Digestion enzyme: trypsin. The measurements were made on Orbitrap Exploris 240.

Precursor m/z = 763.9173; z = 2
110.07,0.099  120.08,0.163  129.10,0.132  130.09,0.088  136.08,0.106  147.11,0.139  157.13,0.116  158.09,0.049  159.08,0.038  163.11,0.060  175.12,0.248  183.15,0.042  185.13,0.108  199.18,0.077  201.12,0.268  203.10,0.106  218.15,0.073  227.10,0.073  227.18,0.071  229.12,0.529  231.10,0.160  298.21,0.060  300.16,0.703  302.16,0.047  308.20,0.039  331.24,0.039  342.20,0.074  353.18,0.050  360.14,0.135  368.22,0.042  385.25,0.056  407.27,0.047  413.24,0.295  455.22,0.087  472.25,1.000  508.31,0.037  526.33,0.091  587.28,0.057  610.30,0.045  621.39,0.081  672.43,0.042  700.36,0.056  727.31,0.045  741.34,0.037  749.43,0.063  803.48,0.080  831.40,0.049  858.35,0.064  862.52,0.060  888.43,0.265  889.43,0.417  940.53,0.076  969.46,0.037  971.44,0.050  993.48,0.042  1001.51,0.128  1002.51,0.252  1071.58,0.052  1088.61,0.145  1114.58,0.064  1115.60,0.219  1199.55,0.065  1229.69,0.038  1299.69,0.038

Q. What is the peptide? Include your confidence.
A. DLAILLGMLDPAER
Estimated confidence: near certain, 99%

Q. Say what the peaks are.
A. 157.13 = internal LA-CO | 158.09 = y1-NH3 | 175.12 = y1 | 185.13 = internal LA | 199.18 = internal IL-CO | 201.12 = a2 | 227.18 = internal IL | 229.12 = b2 | 298.21 = internal LAI | 300.16 = b3 | 413.24 = b4 | 455.22 = y4-NH3 | 472.25 = y4 | 508.31 = b5-H2O | 526.33 = b5 | 587.28 = y5 | 700.36 = y6 | 831.40 = y7 | 888.43 = y8 | 1001.51 = y9

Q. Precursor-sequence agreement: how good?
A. The calculated value is m/z 763.9160, and the resulting error is +1.7 ppm.

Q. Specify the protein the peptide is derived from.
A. Peroxiredoxin-6 (PRDX6, A0A5F9DUR5), residues 109 to 122.